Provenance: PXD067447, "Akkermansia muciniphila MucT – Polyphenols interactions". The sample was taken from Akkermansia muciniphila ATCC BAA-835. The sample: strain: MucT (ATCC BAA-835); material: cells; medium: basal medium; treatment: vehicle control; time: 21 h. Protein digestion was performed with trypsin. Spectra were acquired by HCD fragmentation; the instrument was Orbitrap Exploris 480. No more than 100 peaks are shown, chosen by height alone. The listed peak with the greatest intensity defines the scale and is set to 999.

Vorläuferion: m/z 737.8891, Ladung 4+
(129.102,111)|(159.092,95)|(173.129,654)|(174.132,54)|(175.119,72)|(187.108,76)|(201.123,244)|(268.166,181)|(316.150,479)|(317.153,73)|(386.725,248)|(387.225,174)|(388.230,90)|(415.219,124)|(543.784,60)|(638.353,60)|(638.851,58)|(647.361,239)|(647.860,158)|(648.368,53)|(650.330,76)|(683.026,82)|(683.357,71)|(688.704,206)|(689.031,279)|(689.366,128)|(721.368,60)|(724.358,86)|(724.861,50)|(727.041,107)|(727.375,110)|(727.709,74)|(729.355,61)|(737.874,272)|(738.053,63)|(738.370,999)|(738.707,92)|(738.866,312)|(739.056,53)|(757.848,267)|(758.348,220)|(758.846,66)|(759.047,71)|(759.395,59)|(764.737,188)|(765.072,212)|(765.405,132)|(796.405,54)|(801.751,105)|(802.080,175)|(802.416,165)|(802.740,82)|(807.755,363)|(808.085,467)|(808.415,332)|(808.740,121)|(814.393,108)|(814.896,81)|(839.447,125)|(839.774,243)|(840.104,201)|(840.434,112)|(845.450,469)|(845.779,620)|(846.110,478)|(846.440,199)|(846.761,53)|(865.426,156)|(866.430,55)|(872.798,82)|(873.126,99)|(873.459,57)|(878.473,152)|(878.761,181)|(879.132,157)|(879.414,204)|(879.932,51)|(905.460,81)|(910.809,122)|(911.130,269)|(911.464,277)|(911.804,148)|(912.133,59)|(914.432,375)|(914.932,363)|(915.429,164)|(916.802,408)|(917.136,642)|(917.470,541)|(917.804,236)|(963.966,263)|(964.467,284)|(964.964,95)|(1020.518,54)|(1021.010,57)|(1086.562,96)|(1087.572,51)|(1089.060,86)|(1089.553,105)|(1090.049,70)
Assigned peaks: 175.119 [y1 +R]; 386.725 [y6^2]; 647.361 [y10^2]; 688.704 [y18^3]; 727.041 [y19^3 +D]; 764.737 [y20^3 +I]; 807.755 [y21^3 +E]; 845.450 [y22^3 +L]; 878.473 [y23^3 +V]; 916.802 [y24^3 +D]; 201.123 [b2 +SL]; 316.150 [b3 +D]; 415.219 [b4 +V]; 1089.060 [b20^2]; 638.353 [y10-H2O^2]; 173.129 [a2]; 387.225 [a4]; 174.132 [a2 M+1]; 317.153 [b3 M+1]; 388.230 [a4 M+1]; 638.851 [y10-H2O^2 M+1]; 647.860 [y10^2 M+1]; 727.375 [y19^3 M+1]; 727.709 [y19^3 M+2]; 765.072 [y20^3 M+1]; 765.405 [y20^3 M+2]; 808.085 [y21^3 M+1]; 808.415 [y21^3 M+2]; 845.779 [y22^3 M+1]; 846.110 [y22^3 M+2]; 846.440 [y22^3 M+3]; 917.136 [y24^3 M+1]; 917.470 [y24^3 M+2]; 917.804 [y24^3 M+3]; 1089.553 [b20^2 M+1]; 1090.049 [b20^2 M+2]
Assignment: SLDVLEIDGASNRGIDHIRDLRDNVR [good]
Modifications: none | Molecular formula: C122H206N42O43 | Matched intensity: 49% | Protein match: DNA polymerase III subunit gamma/tau (dnaX, B2URG8) | Residues: 87-112 | Neutral mass: 2947.527 Da